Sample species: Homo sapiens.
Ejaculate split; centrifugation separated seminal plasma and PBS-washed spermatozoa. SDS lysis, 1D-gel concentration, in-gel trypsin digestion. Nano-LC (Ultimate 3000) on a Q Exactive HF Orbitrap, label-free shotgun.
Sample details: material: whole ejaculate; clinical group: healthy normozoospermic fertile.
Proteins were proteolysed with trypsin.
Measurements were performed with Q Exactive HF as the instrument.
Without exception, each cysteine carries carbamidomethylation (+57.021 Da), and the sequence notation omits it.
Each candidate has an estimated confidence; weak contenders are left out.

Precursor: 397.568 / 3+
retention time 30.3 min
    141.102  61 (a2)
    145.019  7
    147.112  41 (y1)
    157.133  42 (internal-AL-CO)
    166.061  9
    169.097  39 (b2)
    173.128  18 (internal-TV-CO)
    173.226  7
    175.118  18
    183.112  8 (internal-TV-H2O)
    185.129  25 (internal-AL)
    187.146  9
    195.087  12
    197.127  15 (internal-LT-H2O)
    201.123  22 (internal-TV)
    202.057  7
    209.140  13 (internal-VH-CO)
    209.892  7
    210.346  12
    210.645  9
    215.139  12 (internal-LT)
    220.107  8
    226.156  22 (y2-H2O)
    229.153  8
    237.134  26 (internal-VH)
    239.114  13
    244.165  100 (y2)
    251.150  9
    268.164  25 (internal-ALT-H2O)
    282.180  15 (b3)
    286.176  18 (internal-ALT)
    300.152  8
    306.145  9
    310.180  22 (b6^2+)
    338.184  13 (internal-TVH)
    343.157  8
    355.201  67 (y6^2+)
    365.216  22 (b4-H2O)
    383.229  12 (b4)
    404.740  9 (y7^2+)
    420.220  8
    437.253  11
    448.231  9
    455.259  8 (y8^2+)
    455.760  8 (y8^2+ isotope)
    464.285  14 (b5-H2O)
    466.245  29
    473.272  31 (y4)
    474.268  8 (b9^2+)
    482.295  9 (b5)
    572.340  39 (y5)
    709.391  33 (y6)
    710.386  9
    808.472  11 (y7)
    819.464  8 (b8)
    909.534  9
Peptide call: PALTVHVTQPK
Assignment confidence: 99%
Not ruled out: nothing close
Modifications: none; Molecular formula: C54H91N15O15; Matched intensity: 78%; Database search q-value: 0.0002; Source protein: Prosaposin (PSAP, P07602); Position in protein: 394-404; Peptide ends: one end was not made by the enzyme